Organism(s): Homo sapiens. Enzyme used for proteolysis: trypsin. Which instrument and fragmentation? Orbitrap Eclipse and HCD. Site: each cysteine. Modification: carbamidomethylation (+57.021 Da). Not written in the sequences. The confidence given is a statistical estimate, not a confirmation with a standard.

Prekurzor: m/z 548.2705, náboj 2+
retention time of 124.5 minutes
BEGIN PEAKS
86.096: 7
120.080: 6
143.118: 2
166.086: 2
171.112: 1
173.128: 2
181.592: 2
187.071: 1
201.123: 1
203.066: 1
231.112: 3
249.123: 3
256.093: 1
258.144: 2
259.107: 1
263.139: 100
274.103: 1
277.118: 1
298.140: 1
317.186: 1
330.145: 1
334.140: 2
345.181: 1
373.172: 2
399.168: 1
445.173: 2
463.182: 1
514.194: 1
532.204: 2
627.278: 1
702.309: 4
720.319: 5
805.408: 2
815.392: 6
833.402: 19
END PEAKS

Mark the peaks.
y(1) +F	166.086
y(2) +P	263.139
b(2) +EF	277.118
b(4) +AD	463.182
b(7) +SLG	720.319
b(8) +I	833.402
b(2)-H2O	259.107
b(3)-H2O	330.145
b(4)-H2O	445.173
b(5)-H2O	532.204
b(7)-H2O	702.309
b(8)-H2O	815.392
a(2)	249.123
a(8)	805.408
internal-LG-CO	143.118
internal-LG	171.112
internal-SL-CO	173.128
internal-AD	187.071
internal-SL	201.123
internal-DS	203.066
internal-ADS-H2O	256.093
internal-SLG	258.144
internal-ADS	274.103
internal-FAD	334.140
internal-DSLG	373.172
L/I immonium	86.096
F immonium	120.080

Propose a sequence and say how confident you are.
EFADSLGIPF 0.99

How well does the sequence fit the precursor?
m/z calculated: 548.2715. Resulting error: -1.8 ppm.